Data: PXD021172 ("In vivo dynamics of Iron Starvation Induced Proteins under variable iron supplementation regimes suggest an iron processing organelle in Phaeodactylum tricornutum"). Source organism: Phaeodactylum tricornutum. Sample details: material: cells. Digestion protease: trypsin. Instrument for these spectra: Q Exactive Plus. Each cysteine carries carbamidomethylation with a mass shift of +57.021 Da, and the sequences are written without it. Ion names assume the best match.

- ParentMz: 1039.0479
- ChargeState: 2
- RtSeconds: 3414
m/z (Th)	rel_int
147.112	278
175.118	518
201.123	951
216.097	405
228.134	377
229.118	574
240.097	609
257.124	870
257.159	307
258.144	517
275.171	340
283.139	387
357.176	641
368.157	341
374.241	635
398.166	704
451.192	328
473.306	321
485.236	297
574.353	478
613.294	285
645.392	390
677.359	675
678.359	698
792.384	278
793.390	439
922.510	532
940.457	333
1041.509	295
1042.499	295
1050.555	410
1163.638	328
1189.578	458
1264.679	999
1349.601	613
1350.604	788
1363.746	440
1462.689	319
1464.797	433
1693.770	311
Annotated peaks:
y11	1264.679
a2	201.123
internal QQ	257.124
b3	357.176
y3	374.241
b2	229.118
y2-17	258.144
y5	574.353
y12	1363.746
y13	1464.797
y9	1050.555
y6	645.392
internal VQ	228.134
y2	275.171
y10	1163.638
y4	473.306
y2-18	257.159
b4	485.236
b5	613.294
y1	147.112
Sequences that fit:
  DLQQQTVTLQNYATVVQK [very strong, 99%]
Chemical formula: C90H149N25O31
Monoisotopic mass: 2076.0851 Da
Backbone bonds with an ion: 14 of 17
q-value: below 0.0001
Protein match: Uncharacterized protein (PTTT1_LOCUS3688, A0A8J9X132)
Location: 80-97
Observed mass: 2076.081 Da
Residues the ladder does not order: D1-L2, Q10-Y12